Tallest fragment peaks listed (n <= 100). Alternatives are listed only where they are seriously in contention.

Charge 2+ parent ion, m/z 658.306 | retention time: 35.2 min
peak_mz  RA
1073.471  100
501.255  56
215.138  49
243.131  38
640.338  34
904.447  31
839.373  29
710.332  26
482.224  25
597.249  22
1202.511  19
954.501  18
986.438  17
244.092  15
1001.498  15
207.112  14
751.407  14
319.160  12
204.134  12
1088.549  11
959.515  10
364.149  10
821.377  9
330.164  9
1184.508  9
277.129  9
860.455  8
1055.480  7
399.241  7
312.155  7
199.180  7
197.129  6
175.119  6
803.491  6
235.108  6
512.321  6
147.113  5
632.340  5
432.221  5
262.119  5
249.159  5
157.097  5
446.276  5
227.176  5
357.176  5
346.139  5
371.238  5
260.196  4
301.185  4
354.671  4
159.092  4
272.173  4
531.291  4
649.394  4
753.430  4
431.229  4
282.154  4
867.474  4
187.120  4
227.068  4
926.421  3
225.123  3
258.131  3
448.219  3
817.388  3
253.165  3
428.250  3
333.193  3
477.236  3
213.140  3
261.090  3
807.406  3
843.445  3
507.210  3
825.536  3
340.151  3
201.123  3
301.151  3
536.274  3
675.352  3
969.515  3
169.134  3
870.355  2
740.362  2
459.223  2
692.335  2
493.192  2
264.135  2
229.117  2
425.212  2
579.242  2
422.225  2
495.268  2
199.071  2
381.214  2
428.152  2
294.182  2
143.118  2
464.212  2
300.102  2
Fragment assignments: 147.113 -> y1 +K, 204.134 -> y2 +G, 319.160 -> y3 +D, 482.224 -> y4 +Y, 597.249 -> y5 +D, 710.332 -> y6 +L, 839.373 -> y7 +E, 986.438 -> y8 +F, 1073.471 -> y9 +S, 1202.511 -> y10 +E, 243.131 -> b2 +IE, 330.164 -> b3 +S, 477.236 -> b4 +F, 301.151 -> y3-H2O, 464.212 -> y4-H2O, 579.242 -> y5-H2O, 821.377 -> y7-H2O, 1055.480 -> y9-H2O, 1184.508 -> y10-H2O, 225.123 -> b2-H2O, 312.155 -> b3-H2O, 459.223 -> b4-H2O, 215.138 -> a2, 201.123 -> internal-LD-CO, 207.112 -> internal-SF-CO, 229.117 -> internal-LD, 235.108 -> internal-SF, 346.139 -> internal-ESF-H2O, 364.149 -> internal-ESF, 493.192 -> internal-ESFE, 507.210 -> internal-LDYD
Possible sequences:
1) IESFELDYDGK - 0.99
Calculated mass: 1314.5980 Da
Cleavages seen: 10 of 10
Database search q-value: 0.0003
Measured neutral mass: 1314.597 Da

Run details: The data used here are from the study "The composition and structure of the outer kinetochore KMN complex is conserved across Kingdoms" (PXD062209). Organism of origin: Arabidopsis thaliana. The peptides come from proteins digested with trypsin. The experiment used Q Exactive as its mass spectrometer.